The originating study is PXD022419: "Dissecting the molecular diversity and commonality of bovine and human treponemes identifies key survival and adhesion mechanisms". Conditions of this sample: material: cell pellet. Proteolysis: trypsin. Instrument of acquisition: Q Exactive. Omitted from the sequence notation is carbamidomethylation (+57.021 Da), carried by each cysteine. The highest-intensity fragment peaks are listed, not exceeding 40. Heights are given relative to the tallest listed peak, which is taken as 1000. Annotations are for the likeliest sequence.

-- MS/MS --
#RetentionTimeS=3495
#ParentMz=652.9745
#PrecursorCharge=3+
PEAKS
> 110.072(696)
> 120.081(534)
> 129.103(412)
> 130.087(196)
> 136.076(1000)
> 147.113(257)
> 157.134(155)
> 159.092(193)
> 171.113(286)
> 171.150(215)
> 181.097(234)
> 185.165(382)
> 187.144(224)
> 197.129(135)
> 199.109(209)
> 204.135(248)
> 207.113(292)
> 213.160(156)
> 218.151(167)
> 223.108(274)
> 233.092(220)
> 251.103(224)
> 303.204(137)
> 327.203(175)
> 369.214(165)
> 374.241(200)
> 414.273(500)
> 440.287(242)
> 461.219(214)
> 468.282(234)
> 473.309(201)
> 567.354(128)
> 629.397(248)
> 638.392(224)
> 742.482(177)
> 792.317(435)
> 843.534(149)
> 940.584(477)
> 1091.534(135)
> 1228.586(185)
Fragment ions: immonium F (120.081), y1-H2O (129.103), y1-NH3 (130.087), y1 (147.113), y4 (461.219), b6 (792.317)
Candidate: RDEEFDFTIETLGPCK (tentative, 60%)
Observed mass: 1955.902 Da
Looks chimeric with: YSIPTLGVVAVGK/2 at m/z 652.39, with y2 (204.135), b2 (251.103), y3 (303.204), y4 (374.241), y5 (473.309), y7 (629.397), y8 (742.482), y9 (843.534), y10 (940.584)